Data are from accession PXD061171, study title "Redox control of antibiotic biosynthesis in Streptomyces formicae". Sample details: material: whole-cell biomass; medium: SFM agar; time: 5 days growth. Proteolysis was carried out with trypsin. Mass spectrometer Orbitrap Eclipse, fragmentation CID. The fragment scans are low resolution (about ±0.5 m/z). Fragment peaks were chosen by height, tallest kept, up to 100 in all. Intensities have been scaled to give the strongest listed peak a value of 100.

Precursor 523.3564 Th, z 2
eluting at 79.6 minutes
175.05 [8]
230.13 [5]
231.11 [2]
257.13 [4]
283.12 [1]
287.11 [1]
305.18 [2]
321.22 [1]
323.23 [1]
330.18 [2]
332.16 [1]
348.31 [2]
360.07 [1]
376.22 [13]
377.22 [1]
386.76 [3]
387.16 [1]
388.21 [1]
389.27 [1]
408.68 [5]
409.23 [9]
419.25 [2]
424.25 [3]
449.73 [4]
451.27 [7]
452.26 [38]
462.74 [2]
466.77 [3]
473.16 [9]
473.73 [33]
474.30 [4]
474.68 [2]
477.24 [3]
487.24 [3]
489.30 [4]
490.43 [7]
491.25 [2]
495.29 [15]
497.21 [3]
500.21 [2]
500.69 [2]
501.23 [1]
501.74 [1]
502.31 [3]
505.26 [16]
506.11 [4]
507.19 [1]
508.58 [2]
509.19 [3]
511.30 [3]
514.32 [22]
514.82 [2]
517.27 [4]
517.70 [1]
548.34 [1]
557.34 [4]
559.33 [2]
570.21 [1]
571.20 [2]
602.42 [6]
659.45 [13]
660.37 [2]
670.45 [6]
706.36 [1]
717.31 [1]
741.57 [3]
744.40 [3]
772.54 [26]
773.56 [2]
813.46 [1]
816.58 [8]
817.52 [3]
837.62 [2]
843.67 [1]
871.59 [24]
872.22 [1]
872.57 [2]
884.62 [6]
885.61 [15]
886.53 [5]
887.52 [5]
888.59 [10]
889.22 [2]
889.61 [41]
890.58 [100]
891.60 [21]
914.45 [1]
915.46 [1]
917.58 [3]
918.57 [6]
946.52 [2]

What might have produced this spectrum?
(+304.21)-ALLGLVR
Est. probability: 0.95

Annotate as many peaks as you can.
y1 175.05, y2-NH3 257.13, b1 376.22, b1 isotope 377.22, b2 489.30, precursor-H2O++ 514.32, y5 557.34, b3 602.42, b4 659.45, b4 isotope 660.37, y6 670.45, b5 772.54, b5 isotope 773.56, b6 871.59

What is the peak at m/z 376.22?
The m/z 376.22 peak is b1, meaning the first residue (A), charge 1+.

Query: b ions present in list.
b1, b2, b3, b4, b5 and b6.